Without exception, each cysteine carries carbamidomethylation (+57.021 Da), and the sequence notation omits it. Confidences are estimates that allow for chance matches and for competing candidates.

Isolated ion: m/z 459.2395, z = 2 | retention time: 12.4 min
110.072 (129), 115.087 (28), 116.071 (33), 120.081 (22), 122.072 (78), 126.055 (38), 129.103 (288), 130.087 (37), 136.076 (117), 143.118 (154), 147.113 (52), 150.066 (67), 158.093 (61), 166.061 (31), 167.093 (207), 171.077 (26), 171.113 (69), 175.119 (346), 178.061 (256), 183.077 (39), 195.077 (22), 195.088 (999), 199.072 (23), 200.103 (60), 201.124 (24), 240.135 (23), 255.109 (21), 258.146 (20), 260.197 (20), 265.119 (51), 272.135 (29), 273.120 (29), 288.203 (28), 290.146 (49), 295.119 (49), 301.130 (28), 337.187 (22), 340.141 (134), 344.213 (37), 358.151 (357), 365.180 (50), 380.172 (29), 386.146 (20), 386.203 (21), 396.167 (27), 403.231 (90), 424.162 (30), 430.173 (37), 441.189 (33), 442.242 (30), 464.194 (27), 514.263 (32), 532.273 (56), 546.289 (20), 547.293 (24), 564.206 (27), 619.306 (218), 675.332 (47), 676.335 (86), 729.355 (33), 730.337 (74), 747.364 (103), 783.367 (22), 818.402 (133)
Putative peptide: VAQSELDR 0.99
Modifications: none
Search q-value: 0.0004
Protein match: ELMO domain-containing protein 2 (Elmod2, Q8BGF6)
Location: 65-72
Organism: Mus musculus
Order taken from the database: none
Peak assignments:
175.12 y1
290.15 y2
403.23 y3
532.27 y4
619.31 y5
747.36 y6
818.40 y7
171.11 b2
386.20 b4
158.09 y1-17
272.14 y2-18
273.12 y2-17
514.26 y4-18
729.36 y6-18
730.34 y6-17
365.18 y6-18^2
143.12 a2

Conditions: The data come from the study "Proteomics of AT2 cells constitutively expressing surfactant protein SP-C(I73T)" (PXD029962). The sample was sourced from Mus musculus. Recorded for this sample: strain: C57BL/6J; material: isolated lung alveolar type 2 cells; genotype: wild type (WT/CreERT). Enzymatic digestion was performed using trypsin. Acquired on Q Exactive HF with HCD.